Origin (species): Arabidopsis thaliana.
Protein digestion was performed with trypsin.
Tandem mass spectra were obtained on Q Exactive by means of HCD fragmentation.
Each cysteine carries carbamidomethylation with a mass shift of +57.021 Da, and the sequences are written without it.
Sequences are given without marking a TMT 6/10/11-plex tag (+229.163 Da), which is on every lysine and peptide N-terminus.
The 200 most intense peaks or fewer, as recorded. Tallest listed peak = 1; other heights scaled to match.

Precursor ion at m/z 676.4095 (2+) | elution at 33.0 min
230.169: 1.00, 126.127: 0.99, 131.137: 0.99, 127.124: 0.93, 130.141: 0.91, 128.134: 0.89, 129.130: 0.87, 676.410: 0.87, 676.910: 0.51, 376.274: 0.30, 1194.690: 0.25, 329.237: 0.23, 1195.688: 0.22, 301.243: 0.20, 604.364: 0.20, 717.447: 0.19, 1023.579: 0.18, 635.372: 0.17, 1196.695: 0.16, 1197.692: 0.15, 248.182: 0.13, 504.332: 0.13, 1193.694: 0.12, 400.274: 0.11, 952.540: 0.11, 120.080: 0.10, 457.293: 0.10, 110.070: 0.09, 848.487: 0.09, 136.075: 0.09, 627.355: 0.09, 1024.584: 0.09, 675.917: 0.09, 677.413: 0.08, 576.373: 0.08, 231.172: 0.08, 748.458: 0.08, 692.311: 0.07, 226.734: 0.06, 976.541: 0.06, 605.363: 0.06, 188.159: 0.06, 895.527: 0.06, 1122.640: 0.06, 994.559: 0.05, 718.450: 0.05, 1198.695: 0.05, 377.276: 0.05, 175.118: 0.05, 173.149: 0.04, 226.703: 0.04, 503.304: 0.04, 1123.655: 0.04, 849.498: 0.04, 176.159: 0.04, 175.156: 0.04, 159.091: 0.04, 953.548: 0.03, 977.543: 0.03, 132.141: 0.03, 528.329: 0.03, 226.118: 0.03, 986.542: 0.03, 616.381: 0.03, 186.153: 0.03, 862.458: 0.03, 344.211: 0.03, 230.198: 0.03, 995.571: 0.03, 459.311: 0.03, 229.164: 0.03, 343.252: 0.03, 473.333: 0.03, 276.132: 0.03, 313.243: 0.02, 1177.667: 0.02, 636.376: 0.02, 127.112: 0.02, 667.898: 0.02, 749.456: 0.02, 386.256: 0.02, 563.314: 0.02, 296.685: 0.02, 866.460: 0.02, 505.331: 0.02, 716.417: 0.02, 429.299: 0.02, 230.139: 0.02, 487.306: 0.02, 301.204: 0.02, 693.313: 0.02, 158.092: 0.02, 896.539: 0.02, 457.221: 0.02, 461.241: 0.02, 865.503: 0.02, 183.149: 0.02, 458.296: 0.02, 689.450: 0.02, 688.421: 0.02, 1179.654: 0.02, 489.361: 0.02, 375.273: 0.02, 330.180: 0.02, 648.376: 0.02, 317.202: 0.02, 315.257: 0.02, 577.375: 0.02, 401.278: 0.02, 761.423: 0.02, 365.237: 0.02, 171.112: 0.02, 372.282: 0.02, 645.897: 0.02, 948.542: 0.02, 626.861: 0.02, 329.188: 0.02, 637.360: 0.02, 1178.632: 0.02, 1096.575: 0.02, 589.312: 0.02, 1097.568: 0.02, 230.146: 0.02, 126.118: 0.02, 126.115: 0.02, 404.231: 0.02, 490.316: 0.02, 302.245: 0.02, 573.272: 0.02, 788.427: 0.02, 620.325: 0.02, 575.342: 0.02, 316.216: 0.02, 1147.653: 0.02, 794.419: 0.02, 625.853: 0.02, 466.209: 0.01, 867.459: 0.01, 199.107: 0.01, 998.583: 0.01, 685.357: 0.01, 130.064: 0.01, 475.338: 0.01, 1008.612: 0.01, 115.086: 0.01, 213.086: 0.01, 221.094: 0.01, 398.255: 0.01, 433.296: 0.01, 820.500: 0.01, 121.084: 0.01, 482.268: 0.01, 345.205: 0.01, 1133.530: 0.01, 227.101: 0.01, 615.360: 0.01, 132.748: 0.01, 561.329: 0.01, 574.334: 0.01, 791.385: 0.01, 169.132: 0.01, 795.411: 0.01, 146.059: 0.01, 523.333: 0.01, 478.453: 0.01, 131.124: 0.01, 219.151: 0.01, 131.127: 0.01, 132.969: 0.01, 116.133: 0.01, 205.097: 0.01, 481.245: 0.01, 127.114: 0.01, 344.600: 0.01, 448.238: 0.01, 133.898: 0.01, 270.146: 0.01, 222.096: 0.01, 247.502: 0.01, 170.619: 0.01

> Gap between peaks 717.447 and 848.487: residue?
A gap of 131.040 fits methionine (M), residue mass 131.040.

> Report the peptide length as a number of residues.
It contains 8 residues.

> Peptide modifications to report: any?
No, none.

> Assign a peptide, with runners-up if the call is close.
* VAGFLMQK | 99%

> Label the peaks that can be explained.
| m/z | ion |
|---|---|
| 376.274 | y1 |
| 504.332 | y2 |
| 635.372 | y3 |
| 748.458 | y4 |
| 895.527 | y5 |
| 952.540 | y6 |
| 1023.579 | y7 |
| 329.237 | b1 |
| 400.274 | b2 |
| 457.293 | b3 |
| 604.364 | b4 |
| 717.447 | b5 |
| 848.487 | b6 |
| 976.541 | b7 |
| 487.306 | y2-NH3 |
| 301.243 | a1 |
| 372.282 | a2 |
| 429.299 | a3 |
| 576.373 | a4 |
| 689.450 | a5 |
| 820.500 | a6 |
| 948.542 | a7 |
| 667.898 | p-NH3(2+) |
| 676.410 | p(2+) |
| 276.132 | int AGF |
| 120.080 | immonium F |
| 230.169 | intact tag |
| 126.118 | tag reporter |
| 126.127 | tag reporter |
| 127.124 | tag reporter |
| 128.134 | tag reporter |
| 129.130 | tag reporter |
| 130.141 | tag reporter |
| 131.137 | tag reporter |
| 121.084 | immonium F isotope |
| 132.141 | tag reporter isotope |
| 231.172 | intact tag isotope |
| 302.245 | a1 isotope |
| 377.276 | y1 isotope |
| 401.278 | b2 isotope |
| 458.296 | b3 isotope |
| 505.331 | y2 isotope |
| 577.375 | a4 isotope |
| 605.363 | b4 isotope |
| 636.376 | y3 isotope |
| 676.910 | p(2+) isotope |
| 677.413 | p(2+) 2nd isotope |
| 718.450 | b5 isotope |
| 749.456 | y4 isotope |
| 849.498 | b6 isotope |
| 896.539 | y5 isotope |
| 953.548 | y6 isotope |
| 977.543 | b7 isotope |
| 1024.584 | y7 isotope |

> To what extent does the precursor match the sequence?
The calculated value is m/z 676.4122, and the resulting error is -4.0 ppm.

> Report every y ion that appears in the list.
y1, y2, y3, y4, y5, y6 and y7.

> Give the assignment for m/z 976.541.
Peak m/z 976.541 -> b7: the first 7 residues (VAGFLMQ), charge 1+.

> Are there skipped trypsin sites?
None were missed.